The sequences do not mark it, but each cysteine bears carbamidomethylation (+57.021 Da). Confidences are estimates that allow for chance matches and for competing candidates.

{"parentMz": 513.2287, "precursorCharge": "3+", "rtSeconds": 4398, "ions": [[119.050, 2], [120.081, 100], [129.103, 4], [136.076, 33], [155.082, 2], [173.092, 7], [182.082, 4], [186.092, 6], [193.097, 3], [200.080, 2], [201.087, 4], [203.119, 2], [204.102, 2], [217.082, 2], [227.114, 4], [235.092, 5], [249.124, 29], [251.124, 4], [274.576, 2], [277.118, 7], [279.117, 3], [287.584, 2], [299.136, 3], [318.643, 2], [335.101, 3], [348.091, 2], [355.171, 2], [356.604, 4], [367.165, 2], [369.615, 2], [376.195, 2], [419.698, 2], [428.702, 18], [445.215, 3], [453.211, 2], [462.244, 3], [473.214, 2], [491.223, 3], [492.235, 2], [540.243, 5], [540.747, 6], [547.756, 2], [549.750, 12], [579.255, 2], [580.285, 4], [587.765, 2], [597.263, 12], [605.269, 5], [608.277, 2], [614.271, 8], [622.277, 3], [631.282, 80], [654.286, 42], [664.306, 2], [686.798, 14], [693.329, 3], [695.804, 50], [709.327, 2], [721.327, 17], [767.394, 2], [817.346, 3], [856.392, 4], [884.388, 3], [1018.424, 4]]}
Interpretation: FESRSGGYGGSRDY (confident, 99%)
Modifications: none
Elemental formula: C65H92N20O24
Theoretical neutral mass: 1536.6593 Da
Mass error: +3.2 ppm
Bonds covered: 11 of 13
Observed mass: 1536.664 Da
Matched peaks:
182.082	y1
453.211	y3
540.243	y4
597.263	y5
299.136	y5^2+
654.286	y6
817.346	y7
1018.424	y10
587.765	y11^2+
631.282	y12^2+
695.804	y13^2+
277.118	b2
664.306	b6
721.327	b7
884.388	b8
579.255	y5-H2O
318.643	y6-H2O^2+
622.277	y12-H2O^2+
686.798	y13-H2O^2+
249.124	a2
693.329	a7
856.392	a8
217.082	ES internal
120.081	immonium F
136.076	immonium Y

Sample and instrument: In terms of species, the sample is from Homo sapiens. Sample details: material: glioblastoma cell line cells. Fragmentation used: HCD.